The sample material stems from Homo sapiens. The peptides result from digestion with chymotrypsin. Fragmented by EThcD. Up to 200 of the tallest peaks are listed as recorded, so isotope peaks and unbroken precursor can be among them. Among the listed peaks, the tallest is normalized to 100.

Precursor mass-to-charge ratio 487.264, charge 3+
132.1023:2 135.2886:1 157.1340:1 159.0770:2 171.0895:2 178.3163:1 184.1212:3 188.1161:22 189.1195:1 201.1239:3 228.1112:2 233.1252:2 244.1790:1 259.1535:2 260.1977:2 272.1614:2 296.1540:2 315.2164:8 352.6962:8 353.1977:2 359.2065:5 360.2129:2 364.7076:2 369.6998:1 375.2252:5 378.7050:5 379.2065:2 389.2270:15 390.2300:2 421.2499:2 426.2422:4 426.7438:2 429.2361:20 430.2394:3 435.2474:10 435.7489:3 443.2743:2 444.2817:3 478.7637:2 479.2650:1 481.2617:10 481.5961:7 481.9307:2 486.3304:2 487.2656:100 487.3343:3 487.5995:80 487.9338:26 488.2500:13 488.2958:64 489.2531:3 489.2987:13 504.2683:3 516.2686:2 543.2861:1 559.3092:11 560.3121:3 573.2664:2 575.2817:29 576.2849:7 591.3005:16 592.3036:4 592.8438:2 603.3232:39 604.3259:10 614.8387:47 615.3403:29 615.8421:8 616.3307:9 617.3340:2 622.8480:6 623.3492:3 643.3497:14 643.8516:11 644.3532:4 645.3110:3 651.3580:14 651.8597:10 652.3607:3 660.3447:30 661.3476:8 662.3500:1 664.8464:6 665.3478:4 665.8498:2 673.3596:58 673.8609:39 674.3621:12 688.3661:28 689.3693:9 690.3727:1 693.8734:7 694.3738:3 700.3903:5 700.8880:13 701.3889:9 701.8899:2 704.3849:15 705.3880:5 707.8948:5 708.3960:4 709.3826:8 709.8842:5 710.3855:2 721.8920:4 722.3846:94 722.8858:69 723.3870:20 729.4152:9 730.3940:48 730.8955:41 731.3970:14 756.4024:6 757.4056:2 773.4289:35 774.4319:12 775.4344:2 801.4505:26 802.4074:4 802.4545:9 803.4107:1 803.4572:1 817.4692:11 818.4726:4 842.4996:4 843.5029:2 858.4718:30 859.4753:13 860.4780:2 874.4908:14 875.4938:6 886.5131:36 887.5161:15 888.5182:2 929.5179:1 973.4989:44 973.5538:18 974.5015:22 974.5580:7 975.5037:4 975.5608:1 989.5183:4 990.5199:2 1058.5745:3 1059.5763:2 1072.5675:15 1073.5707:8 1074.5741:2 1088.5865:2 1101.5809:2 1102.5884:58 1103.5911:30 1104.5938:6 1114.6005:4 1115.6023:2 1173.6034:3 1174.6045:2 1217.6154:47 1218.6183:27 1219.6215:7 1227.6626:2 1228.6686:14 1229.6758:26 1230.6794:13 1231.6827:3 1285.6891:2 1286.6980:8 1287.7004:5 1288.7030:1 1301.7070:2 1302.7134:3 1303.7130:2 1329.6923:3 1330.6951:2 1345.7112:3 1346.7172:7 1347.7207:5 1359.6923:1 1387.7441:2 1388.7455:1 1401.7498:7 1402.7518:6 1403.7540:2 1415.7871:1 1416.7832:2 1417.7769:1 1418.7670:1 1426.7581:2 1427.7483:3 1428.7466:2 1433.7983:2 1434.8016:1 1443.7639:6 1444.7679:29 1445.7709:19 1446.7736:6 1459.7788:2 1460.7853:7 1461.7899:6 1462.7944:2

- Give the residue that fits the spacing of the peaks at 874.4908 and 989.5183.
  Taking the difference yields 115.0275, in agreement with aspartate (D), residue mass 115.0269.

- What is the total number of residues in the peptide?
  The peptide is 14 residues long.

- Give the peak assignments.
  y1 = 132.1023 | y2 = 260.1977 | y3 = 375.2252 | y3++ = 188.1161 | y4 = 504.2683 | y5 = 591.3005 | y5++ = 296.1540 | y6 = 704.3849 | y6++ = 352.6962 | y7 = 817.4692 | y8 = 874.4908 | y9 = 989.5183 | y10 = 1088.5865 | y11++ = 622.8480 | y12 = 1301.7070 | y12++ = 651.3580 | y13 = 1402.7518 | z2 = 244.1790 | z3 = 359.2065 | z5 = 575.2817 | z6 = 688.3661 | z7 = 801.4505 | z8 = 858.4718 | z9 = 973.4989 | z10 = 1072.5675 | z11 = 1228.6686 | z11++ = 614.8387 | z12 = 1285.6891 | z12++ = 643.3497 | z13++ = 693.8734 | b2 = 159.0770 | b8 = 756.4024 | b8++ = 378.7050 | b9++ = 435.2474 | b10++ = 478.7637 | b11++ = 543.2861 | b13++ = 664.8464 | c3 = 233.1252 | c4 = 389.2270 | c6 = 603.3232 | c7 = 660.3447 | c8 = 773.4289 | c9 = 886.5131 | c10 = 973.5538 | c11 = 1102.5884 | c12 = 1217.6154 | c13 = 1345.7112 | c13++ = 673.3596 | y8-NH3++ = 429.2361 | y11-NH3 = 1227.6626 | z3+H = 360.2129 | z6+H = 689.3693 | z7+H = 802.4545 | z8+H = 859.4753 | z9+H = 974.5015 | z10+H = 1073.5707 | z11+H = 1229.6758 | z12+H = 1286.6980 | z13+H = 1387.7441 | b8-H2O++ = 369.6998 | b9-H2O++ = 426.2422 | c11-H = 1101.5809 | precursor-H2O+++ = 481.2617 | precursor+++ = 487.2656 | precursor++ = 730.3940 | precursor = 1459.7788 | int. LS = 201.1239 | y6++ M+1 = 353.1977 | b8++ M+1 = 379.2065 | c4 M+1 = 390.2300 | b9-H2O++ M+1 = 426.7438 | b9++ M+1 = 435.7489 | b10++ M+1 = 479.2650 | precursor-H2O+++ M+1 = 481.5961 | precursor-H2O+++ M+2 = 481.9307 | precursor+++ M+1 = 487.5995 | precursor+++ M+2 = 487.9338 | z5 M+1 = 576.2849 | y5 M+1 = 592.3036 | c6 M+1 = 604.3259 | z11++ M+1 = 615.3403 | z11++ M+2 = 615.8421 | y11++ M+1 = 623.3492 | z12++ M+1 = 643.8516 | z12++ M+2 = 644.3532 | y12++ M+1 = 651.8597 | y12++ M+2 = 652.3607 | c7 M+1 = 661.3476 | c7 M+2 = 662.3500 | b13++ M+1 = 665.3478 | b13++ M+2 = 665.8498 | c13++ M+1 = 673.8609 | c13++ M+2 = 674.3621 | z6+H M+1 = 690.3727 | z13++ M+1 = 694.3738 | y6 M+1 = 705.3880 | precursor++ M+1 = 730.8955 | precursor++ M+2 = 731.3970 | b8 M+1 = 757.4056 | c8 M+1 = 774.4319 | c8 M+2 = 775.4344 | z7+H M+1 = 803.4572 | y7 M+1 = 818.4726 | z8+H M+1 = 860.4780 | y8 M+1 = 875.4938 | c9 M+1 = 887.5161 | c9 M+2 = 888.5182 | c10 M+1 = 974.5580 | z9+H M+1 = 975.5037 | c10 M+2 = 975.5608 | y9 M+1 = 990.5199 | z10+H M+1 = 1074.5741 | c11 M+1 = 1103.5911 | c11 M+2 = 1104.5938 | c12 M+1 = 1218.6183 | c12 M+2 = 1219.6215 | z11+H M+1 = 1230.6794 | z11+H M+2 = 1231.6827 | z12+H M+1 = 1287.7004 | z12+H M+2 = 1288.7030 | z13+H M+1 = 1388.7455 | y13 M+1 = 1403.7540

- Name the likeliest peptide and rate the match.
  GTGRVDGILSEDKL
Confidence: firm